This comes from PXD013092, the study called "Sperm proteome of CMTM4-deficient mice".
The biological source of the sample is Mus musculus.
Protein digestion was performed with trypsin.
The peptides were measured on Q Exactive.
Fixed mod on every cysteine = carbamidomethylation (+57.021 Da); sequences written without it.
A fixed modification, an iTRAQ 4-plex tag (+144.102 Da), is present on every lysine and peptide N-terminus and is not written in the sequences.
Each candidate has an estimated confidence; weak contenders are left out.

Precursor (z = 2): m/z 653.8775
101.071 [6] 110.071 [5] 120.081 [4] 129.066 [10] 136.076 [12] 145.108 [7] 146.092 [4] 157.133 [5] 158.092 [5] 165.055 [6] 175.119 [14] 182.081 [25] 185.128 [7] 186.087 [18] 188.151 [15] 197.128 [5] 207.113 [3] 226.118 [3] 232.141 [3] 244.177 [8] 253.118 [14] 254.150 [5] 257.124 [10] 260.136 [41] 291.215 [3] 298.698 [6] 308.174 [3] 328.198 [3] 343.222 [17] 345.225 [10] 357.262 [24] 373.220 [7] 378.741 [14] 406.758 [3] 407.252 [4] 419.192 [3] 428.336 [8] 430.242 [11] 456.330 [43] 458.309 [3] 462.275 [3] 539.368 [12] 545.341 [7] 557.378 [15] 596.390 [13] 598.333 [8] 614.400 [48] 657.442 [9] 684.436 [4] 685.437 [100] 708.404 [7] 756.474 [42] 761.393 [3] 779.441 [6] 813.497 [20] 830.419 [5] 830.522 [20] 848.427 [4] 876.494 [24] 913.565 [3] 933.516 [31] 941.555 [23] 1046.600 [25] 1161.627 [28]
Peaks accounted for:
685.437	b6+
614.400	b5+
456.330	b3+
756.474	b7+
182.081	y1+
357.262	b2+
941.555	b9+
813.497	b8+
186.087	internal GQ
557.378	b4+
253.118	y2+
596.390	b5-H2O+
539.368	b4-H2O+
136.076	Y immonium
129.066	internal GA
257.124	internal AGQ
657.442	a6+
428.336	a3+
244.177	b1+
145.108	whole tag
185.128	internal IA
101.071	Q immonium
157.133	internal IA-CO
158.092	internal GQ-CO
913.565	a9+
Best hit: VLVTGAAGQIAY (99%)
PTMs: only the fixed ones
Molecular formula: C57[13C]3H99N14[15N]O17
Precursor mass error: -0.8 ppm
Matched intensity: 57%
Backbone bonds with an ion: 11 of 11
Organism: Mus musculus
Residues the ladder does not order: none